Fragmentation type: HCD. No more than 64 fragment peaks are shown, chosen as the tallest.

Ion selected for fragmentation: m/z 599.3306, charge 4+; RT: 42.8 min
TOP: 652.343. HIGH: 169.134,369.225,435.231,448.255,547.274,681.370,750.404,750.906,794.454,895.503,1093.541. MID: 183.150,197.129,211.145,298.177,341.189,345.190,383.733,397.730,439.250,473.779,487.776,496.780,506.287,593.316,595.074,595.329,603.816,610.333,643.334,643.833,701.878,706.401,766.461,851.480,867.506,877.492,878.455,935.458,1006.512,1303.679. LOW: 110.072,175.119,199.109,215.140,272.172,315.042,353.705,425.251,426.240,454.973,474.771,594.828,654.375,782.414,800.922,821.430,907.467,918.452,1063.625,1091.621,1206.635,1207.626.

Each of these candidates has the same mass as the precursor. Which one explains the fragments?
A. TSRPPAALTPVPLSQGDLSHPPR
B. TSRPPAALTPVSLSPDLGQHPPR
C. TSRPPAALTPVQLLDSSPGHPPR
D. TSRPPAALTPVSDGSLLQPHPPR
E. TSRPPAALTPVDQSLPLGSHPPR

A fits best. Ion types: b and y; matched: 30 for A, 20 for B, 20 for C, 20 for D and 24 for E.

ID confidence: near certain
Peaks accounted for:
m/z 175.119: y1
m/z 272.172: y2
m/z 369.225: y3
m/z 506.287: y4
m/z 593.316: y5
m/z 706.401: y6
m/z 353.705: y6 2+
m/z 821.430: y7
m/z 878.455: y8
m/z 1006.512: y9
m/z 1093.541: y10
m/z 547.274: y10 2+
m/z 1206.635: y11
m/z 603.816: y11 2+
m/z 1303.679: y12
m/z 652.343: y12 2+
m/z 435.231: y12 3+
m/z 701.878: y13 2+
m/z 750.404: y14 2+
m/z 800.922: y15 2+
m/z 345.190: b3
m/z 610.333: b6
m/z 681.370: b7
m/z 341.189: b7 2+
m/z 794.454: b8
m/z 397.730: b8 2+
m/z 895.503: b9
m/z 448.255: b9 2+
m/z 496.780: b10 2+
m/z 1091.621: b11
m/z 643.334: y12-H2O 2+
m/z 643.833: y12-NH3 2+
m/z 877.492: b9-H2O
m/z 439.250: b9-H2O 2+
m/z 487.776: b10-H2O 2+
m/z 766.461: a8
m/z 867.506: a9
m/z 1063.625: a11
m/z 594.828: precursor-H2O 4+
m/z 595.074: precursor-NH3 4+
m/z 169.134: internal-PV-CO
m/z 183.150: internal-PL-CO
m/z 197.129: internal-PV
m/z 199.109: internal-TP
m/z 211.145: internal-PL
m/z 215.140: internal-LT
m/z 298.177: internal-TPV
m/z 110.072: H immonium
m/z 595.329: precursor-NH3 4+ iso1
m/z 750.906: y14 2+ iso1